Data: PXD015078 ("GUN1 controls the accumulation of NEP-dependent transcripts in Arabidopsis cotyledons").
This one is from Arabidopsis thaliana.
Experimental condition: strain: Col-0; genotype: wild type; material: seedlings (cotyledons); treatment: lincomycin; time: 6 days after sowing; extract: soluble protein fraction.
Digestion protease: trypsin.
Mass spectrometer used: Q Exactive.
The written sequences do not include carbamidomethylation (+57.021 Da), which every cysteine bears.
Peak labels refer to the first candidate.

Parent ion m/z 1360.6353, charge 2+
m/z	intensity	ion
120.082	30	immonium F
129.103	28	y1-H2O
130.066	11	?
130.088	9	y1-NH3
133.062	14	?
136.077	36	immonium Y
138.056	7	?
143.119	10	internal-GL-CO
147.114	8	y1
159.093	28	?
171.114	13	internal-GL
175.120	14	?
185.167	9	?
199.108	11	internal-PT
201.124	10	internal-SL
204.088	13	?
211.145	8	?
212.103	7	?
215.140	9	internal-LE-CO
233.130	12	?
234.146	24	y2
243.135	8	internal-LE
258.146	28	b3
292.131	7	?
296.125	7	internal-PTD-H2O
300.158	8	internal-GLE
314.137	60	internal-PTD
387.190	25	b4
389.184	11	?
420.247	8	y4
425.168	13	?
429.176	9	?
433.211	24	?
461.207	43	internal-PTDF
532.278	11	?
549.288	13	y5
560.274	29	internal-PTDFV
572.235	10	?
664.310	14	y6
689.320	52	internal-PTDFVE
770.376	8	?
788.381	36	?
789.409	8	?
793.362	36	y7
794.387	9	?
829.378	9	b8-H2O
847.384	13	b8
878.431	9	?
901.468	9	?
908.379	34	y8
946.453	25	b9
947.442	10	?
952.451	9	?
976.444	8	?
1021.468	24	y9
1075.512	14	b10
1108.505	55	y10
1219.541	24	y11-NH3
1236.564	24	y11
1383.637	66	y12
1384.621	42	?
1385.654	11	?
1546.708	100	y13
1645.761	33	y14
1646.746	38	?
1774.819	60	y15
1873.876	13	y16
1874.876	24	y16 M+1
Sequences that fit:
1. SGLEPTDFVEVYFQSLDEDESVSK 99%
Mods: none; Formula: C120H178N26O46; Theoretical neutral mass: 2719.2389 Da; Matched intensity: 72%; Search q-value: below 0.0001; Observed mass: 2719.256 Da; Order not fixed by the main ion series: S1-L3, P5-F8, S21-V22